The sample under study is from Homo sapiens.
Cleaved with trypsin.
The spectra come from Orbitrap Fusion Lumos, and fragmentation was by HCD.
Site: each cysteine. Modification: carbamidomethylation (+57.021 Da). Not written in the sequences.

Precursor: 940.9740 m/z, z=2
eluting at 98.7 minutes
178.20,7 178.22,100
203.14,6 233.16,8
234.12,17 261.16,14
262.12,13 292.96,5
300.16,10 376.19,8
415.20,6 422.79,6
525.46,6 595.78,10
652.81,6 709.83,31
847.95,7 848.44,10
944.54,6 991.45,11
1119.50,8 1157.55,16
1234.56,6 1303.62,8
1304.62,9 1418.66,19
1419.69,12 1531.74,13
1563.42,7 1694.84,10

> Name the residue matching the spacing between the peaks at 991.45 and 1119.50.
gap=128.05; residue=glutamine (Q); residue mass=128.06

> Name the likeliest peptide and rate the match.
NFSGK[GG]DDIQALDIFLA
Posterior probability: 99%
Competing matches: none found

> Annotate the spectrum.
709.83 -> b12++, 1418.66 -> b12, 234.12 -> a2, 262.12 -> b2, 1531.74 -> b13, 991.45 -> b8, 300.16 -> internal-ALD, 595.78 -> b10++, 1304.62 -> b11 M+1, 1119.50 -> b9, 1303.62 -> b11, 376.19 -> internal-DIF, 415.20 -> internal-GK[GG]D, 203.14 -> y2